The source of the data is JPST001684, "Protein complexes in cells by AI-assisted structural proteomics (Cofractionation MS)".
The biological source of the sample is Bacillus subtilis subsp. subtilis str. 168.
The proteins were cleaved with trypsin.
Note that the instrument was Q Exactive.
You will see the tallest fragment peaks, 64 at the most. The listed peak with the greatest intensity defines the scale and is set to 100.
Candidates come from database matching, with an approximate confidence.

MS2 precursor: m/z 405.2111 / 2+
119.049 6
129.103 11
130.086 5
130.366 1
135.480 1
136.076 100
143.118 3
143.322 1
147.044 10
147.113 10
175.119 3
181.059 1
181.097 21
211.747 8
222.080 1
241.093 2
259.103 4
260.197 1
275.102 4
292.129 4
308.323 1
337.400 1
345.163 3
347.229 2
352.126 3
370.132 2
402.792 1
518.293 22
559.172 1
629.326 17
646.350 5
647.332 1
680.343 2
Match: YQGNSIK
Assignment confidence: confident
PTMs: none | Monoisotopic mass: 808.4079 Da | Precursor mass error: -0.3 ppm | Share of listed intensity explained: 72% | From protein: Major biofilm matrix component (tasA, P54507) | Location: 217-223 | Species: Bacillus subtilis | Neutral mass: 808.408 Da | Residues whose order the peaks leave open: G3-N4
Ions assigned: y1 147.113, y2 260.197, y3 347.229, y5 518.293, y6 646.350, b2 292.129, y1-H2O 129.103, y1-NH3 130.086, y6-NH3 629.326, b2-NH3 275.102, int(GNS-H2O) 241.093, int(GNS) 259.103, Imm-Y 136.076